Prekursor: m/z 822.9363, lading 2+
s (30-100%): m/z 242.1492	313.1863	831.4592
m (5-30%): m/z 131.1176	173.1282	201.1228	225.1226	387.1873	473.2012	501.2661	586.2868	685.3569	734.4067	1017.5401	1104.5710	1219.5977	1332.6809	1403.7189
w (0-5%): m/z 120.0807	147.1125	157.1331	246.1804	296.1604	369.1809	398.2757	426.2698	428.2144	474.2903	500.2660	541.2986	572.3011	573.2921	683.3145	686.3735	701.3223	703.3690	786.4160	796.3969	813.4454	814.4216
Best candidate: LQAIDSWPPYDIVK - 0.99
Mods: none; Molecular formula: C78H117N17O22; Theoretical neutral mass: 1643.8559 Da; Matched intensity: 82%; Backbone bonds with an ion: 10 of 13; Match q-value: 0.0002; Measured neutral mass: 1643.858 Da; Order not fixed by the main ion series: L1-Q2, P9-Y10, D11-I12
Fragment matches:
| m/z | ion |
|---|---|
| 831.4592 | y7 |
| 242.1492 | b2 |
| 313.1863 | b3 |
| 1219.5977 | y10 |
| 1403.7189 | y12 |
| 1104.5710 | y9 |
| 1332.6809 | y11 |
| 1017.5401 | y8 |
| 734.4067 | y6 |
| 225.1226 | b2-NH3 |
| 685.3569 | internal PPYDIV |
| 473.2012 | internal PPYD |
| 387.1873 | internal AIDS |
| 586.2868 | internal PPYDI |
| 428.2144 | internal QAID |
| 147.1125 | y1 |
| 398.2757 | a4 |
| 813.4454 | y7-H2O |
| 426.2698 | b4 |
| 474.2903 | y4 |
| 541.2986 | b5 |
| 796.3969 | b7-H2O |
| 296.1604 | b3-NH3 |
| 246.1804 | y2 |
| 500.2660 | y8-H2O++ |

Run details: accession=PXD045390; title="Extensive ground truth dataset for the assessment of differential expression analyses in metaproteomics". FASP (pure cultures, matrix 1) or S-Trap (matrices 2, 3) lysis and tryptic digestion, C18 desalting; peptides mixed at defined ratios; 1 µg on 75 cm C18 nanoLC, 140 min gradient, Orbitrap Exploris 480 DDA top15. The proteins were cleaved with trypsin. Run on Orbitrap Exploris 480, fragmented with HCD.